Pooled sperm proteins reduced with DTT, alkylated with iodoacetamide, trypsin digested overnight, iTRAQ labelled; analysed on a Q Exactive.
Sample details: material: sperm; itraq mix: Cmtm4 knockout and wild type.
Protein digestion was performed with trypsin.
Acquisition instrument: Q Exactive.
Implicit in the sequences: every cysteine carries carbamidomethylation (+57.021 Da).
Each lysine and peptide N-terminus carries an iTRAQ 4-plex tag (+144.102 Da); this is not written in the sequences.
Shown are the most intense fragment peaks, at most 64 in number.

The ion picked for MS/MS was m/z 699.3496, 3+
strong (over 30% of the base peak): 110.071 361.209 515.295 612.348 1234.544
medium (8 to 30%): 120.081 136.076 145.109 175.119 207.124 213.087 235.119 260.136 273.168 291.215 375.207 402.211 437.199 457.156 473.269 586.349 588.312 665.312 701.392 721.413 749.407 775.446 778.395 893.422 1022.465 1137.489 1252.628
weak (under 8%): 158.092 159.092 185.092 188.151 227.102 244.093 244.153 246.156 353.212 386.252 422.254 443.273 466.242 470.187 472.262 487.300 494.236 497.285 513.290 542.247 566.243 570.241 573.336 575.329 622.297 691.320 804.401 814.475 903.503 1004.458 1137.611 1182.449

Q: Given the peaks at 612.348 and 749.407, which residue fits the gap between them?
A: The difference is 137.059, which corresponds to histidine (H), residue mass 137.059.

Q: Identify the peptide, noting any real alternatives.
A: QEIPHIPDEDIVEMMR, probability 99%

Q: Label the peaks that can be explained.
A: 110.071 -> Imm-H, 145.109 -> intact tag, 158.092 -> y1-NH3, 175.119 -> y1, 185.092 -> PD-CO internal, 207.124 -> PH-CO internal, 213.087 -> PD internal, 235.119 -> PH internal, 273.168 -> b1, 375.207 -> b5^2+, 402.211 -> b2, 437.199 -> y3, 457.156 -> PDED internal, 487.300 -> a3, 497.285 -> b3-H2O, 515.295 -> b3, 566.243 -> y4, 570.241 -> PDEDI internal, 612.348 -> b4, 665.312 -> y5, 721.413 -> a5, 749.407 -> b5, 778.395 -> y6, 893.422 -> y7, 1004.458 -> y8-H2O, 1022.465 -> y8, 1137.489 -> y9, 1234.544 -> y10